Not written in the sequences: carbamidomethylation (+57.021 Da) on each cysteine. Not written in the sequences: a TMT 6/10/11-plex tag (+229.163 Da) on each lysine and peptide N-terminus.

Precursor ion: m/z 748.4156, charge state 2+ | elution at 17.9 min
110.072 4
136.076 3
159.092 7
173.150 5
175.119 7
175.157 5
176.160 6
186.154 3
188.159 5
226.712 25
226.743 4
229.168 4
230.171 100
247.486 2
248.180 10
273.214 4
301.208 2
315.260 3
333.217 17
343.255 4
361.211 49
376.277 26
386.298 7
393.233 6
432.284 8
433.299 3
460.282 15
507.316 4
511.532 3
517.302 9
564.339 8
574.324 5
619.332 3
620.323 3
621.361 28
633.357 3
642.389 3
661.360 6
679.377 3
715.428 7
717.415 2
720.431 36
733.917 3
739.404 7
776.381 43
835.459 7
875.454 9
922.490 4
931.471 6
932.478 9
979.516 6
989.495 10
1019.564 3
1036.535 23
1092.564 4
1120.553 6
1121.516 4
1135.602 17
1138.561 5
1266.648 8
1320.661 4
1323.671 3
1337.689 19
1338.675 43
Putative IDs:
  MVGGSDVGGMK - 99%
Calculated monoisotopic mass: 1494.7940 Da | Mass error: +15.1 ppm | Explained intensity: 64% | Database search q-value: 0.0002 | Protein: Probable cinnamyl alcohol dehydrogenase 9 (CAD9, P42734) | Measured neutral mass: 1494.817 Da | Order not fixed by the main ion series: none
Labelled peaks: 230.171 = tag ion, 333.217 = a1, 361.211 = b1, 376.277 = y1, 432.284 = a2, 460.282 = b2, 507.316 = y2, 517.302 = b3, 564.339 = y3, 574.324 = b4, 621.361 = y4, 633.357 = a5, 661.360 = b5, 720.431 = y5, 739.404 = p-H2O++, 776.381 = b6, 835.459 = y6, 875.454 = b7, 922.490 = y7, 932.478 = b8, 979.516 = y8, 989.495 = b9, 1036.535 = y9, 1135.602 = y10

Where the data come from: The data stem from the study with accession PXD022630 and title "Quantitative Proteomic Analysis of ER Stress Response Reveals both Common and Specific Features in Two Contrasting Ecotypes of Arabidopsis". The biological source of the sample is Arabidopsis thaliana. Conditions of this sample: material: whole seedlings. Protein cleavage by trypsin. Data were collected with HCD fragmentation on Q Exactive.